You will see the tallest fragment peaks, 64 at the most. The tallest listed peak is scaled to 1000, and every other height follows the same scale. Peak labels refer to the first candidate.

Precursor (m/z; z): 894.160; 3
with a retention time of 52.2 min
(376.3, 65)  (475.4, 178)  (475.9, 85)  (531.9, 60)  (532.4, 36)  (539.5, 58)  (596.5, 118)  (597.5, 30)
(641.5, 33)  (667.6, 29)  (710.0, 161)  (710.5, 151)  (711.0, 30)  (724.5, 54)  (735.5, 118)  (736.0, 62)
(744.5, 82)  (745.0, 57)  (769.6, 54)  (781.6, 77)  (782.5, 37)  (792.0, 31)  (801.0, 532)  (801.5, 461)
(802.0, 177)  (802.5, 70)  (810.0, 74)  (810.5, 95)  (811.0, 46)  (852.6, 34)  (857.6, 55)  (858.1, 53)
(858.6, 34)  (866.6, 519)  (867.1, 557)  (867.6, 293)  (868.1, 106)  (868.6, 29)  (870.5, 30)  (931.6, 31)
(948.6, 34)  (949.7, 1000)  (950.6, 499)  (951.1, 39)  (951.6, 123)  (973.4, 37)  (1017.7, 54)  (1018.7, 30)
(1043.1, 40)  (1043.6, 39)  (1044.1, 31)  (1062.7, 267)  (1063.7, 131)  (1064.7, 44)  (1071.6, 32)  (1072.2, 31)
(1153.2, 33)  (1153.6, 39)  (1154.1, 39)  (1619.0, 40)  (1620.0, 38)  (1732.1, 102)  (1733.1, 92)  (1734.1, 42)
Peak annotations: 376.3 y1 +K[TMT6plex]; 539.5 y2 +Y; 596.5 y3 +G; 667.6 y4 +A; 724.5 y5 +G; 781.6 y6 +G; 949.7 y8 +PA; 475.4 y8²⁺; 1062.7 y9 +I; 531.9 y9²⁺; 641.5 b4; 769.6 b5 +Q; 870.5 b6 +T; 1017.7 b7 +F; 710.0 b11²⁺; 1619.0 b13 +SI; 810.0 b13²⁺; 1732.1 b14 +I; 866.6 b14²⁺; 1043.1 b19²⁺; 1071.6 b20²⁺ +G; 931.6 y8-H2O; 744.5 b12-H2O²⁺; 801.0 b13-H2O²⁺; 857.6 b14-H2O²⁺; 597.5 y3+i; 782.5 y6+i; 1018.7 b7+i; 1063.7 y9+i; 1620.0 b13+i; 1733.1 b14+i
Sequence: [TMT6plex]-QVALQTFGN[Deamidated]QTSIIPAGGAGYK[TMT6plex]
Confidence: 65%
Not ruled out: [TMT6plex]-QVALQTFGNQ[Deamidated]TSIIPAGGAGYK[TMT6plex] (25%)
Measured neutral mass: 2679.458 Da

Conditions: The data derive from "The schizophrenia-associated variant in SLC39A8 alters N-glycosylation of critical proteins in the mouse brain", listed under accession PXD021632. Source organism: Mus musculus. Sample conditions: material: cerebral cortex; time: adult; extract: N-glycopeptides (HILIC and multi-lectin enrichment, PNGase F deglycosylated); fraction: 13. Digestion was done with trypsin. Fragmentation by CID; spectra measured on Orbitrap Fusion Lumos. The fragment scans are low resolution (about ±0.5 m/z).